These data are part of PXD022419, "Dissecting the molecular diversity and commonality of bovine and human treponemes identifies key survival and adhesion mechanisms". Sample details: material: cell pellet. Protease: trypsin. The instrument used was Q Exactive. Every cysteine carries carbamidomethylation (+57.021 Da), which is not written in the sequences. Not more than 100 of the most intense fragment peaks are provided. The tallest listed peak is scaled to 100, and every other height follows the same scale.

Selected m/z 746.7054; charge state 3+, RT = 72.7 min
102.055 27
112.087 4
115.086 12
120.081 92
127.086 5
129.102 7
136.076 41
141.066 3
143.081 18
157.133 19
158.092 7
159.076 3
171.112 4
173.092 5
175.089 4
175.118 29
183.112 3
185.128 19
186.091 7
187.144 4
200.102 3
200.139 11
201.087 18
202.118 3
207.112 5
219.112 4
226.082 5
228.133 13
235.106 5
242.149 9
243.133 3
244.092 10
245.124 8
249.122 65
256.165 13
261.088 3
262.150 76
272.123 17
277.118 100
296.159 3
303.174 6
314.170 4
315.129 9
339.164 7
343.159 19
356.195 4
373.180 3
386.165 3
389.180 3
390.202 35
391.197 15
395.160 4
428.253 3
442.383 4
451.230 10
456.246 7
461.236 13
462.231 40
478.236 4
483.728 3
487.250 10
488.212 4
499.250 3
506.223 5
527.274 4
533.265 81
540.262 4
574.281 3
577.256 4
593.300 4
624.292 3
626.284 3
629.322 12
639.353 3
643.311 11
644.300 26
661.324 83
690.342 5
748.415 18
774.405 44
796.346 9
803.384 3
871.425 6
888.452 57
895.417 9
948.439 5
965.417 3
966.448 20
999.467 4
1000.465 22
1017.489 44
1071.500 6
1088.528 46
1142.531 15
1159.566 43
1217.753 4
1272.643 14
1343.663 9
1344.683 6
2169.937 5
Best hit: FELAYN[Deamidated]GVAIAAENLQAAESR, 98%
Modifications: deamidation on N6 | Chemical formula: C98H152N26O34 | Monoisotopic mass: 2237.0964 Da | Precursor error: -0.9 ppm | Explained intensity: 86% | Neutral mass: 2237.094 Da
Explained peaks: {"102.055": "imm(E)", "112.087": "imm(R-NH3)", "115.086": "AA-CO internal", "120.081": "imm(F)", "136.076": "imm(Y)", "143.081": "AA internal", "157.133": "LA-CO internal", "158.092": "y1-NH3", "171.112": "VA internal", "173.092": "AE-CO internal", "175.118": "y1", "185.128": "LA internal", "200.102": "QA internal", "200.139": "NL-CO internal", "201.087": "AE internal", "207.112": "AY-CO internal", "226.082": "EN-H2O internal", "228.133": "NL internal", "235.106": "AY internal", "242.149": "LQ internal", "243.133": "EL internal", "244.092": "EN internal", "245.124": "y2-NH3", "249.122": "a2", "256.165": "AIA internal", "262.150": "y2", "272.123": "N[Deamidated]GV internal", "277.118": "b2", "296.159": "ELA-H2O internal", "314.170": "ELA internal", "315.129": "AEN internal", "343.159": "N[Deamidated]GVA internal", "373.180": "y3-H2O", "386.165": "AAEN internal", "390.202": "b3", "391.197": "y3", "461.236": "b4", "462.231": "y4", "533.265": "y5", "624.292": "b5", "643.311": "y6-H2O", "644.300": "y6-NH3", "661.324": "y6", "774.405": "y7", "796.346": "b7", "871.425": "y8-NH3", "888.452": "y8", "895.417": "b8", "948.439": "b9-H2O", "966.448": "b9", "1000.465": "y9-NH3", "1017.489": "y9", "1071.500": "y10-NH3", "1088.528": "y10", "1142.531": "y11-NH3", "1159.566": "y11", "1272.643": "y12"}